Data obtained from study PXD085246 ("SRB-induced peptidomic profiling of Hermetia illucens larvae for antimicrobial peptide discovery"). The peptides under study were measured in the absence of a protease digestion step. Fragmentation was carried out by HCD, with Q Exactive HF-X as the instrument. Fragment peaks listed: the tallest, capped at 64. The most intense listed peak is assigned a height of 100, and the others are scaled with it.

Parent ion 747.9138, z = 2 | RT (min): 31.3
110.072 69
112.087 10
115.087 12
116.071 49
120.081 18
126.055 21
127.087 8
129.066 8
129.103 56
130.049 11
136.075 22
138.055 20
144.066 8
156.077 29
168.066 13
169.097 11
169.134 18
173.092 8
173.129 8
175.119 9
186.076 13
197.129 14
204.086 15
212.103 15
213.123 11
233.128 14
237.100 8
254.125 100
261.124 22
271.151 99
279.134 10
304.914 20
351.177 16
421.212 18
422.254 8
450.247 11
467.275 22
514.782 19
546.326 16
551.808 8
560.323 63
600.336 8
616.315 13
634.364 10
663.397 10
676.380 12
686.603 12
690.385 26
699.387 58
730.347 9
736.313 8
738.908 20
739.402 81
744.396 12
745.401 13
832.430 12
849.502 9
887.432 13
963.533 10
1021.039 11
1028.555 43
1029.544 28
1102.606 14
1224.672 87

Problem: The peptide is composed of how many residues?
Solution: The peptide has 13 residues.

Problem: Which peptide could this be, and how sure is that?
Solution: NRPVPVSVNRPYP (prob. 0.99)

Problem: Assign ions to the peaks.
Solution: immonium R-NH3 (112.087); y1 (116.071); immonium Y (136.075); PV-CO internal (169.134); PV internal (197.129); b2-NH3 (254.125); y2-H2O (261.124); b2 (271.151); y2 (279.134); b3-NH3 (351.177); b4-NH3 (450.247); b4 (467.275); y9^2 (514.782); b10-NH3^2 (551.808); b10^2 (560.323); b11-NH3^2 (600.336); b6 (663.397); b12^2 (690.385); parent-H2O^2 (738.908); parent-NH3^2 (739.402); y6 (745.401); y7 (832.430); b8 (849.502); b9 (963.533); y9 (1028.555); b10-NH3 (1102.606); y11 (1224.672)